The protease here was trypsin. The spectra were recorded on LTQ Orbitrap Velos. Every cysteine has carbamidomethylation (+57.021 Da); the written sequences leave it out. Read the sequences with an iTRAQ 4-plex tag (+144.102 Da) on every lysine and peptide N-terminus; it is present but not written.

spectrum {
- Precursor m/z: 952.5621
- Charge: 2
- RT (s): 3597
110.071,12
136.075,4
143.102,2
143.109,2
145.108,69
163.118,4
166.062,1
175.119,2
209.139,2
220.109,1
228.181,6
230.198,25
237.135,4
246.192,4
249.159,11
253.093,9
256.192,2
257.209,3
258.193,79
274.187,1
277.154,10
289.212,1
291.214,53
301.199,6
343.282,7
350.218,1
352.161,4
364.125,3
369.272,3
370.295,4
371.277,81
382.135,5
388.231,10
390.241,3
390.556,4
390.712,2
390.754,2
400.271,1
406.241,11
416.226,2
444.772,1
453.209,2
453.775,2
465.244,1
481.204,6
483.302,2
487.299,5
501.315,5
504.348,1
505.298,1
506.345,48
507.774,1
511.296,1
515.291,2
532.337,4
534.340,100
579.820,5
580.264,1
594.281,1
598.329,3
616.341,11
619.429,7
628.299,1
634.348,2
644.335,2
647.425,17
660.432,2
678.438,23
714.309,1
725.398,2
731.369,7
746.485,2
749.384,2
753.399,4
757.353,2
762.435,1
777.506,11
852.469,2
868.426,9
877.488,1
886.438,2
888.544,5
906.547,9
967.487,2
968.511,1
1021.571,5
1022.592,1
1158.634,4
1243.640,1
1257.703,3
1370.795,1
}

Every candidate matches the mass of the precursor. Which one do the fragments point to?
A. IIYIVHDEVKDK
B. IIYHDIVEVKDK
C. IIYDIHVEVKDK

Selected: A, IIYIVHDEVKDK. Count of matched b and y ions: 16 for A, 9 for B and 10 for C.

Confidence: 0.99
Fragment assignments:
291.214	y1
406.241	y2
678.438	y3
777.506	y4
906.547	y5
1021.571	y6
511.296	y6++
1158.634	y7
579.820	y7++
1257.703	y8
1370.795	y9
258.193	b1
371.277	b2
534.340	b3
647.425	b4
746.485	b5
274.187	y1-NH3
388.231	y2-H2O
660.432	y3-H2O
888.544	y5-H2O
230.198	a1
343.282	a2
506.345	a3
619.429	a4
209.139	int VH-CO
237.135	int VH
249.159	int IY-CO
253.093	int HD
277.154	int IY
350.218	int IVH
352.161	int VHD
364.125	int HDE-H2O
382.135	int HDE
390.241	int IYI
465.244	int IVHD
481.204	int VHDE
483.302	int EVK-H2O
487.299	int VKD
501.315	int EVK
616.341	int DEVK
110.071	H immonium
136.075	Y immonium
145.108	intact tag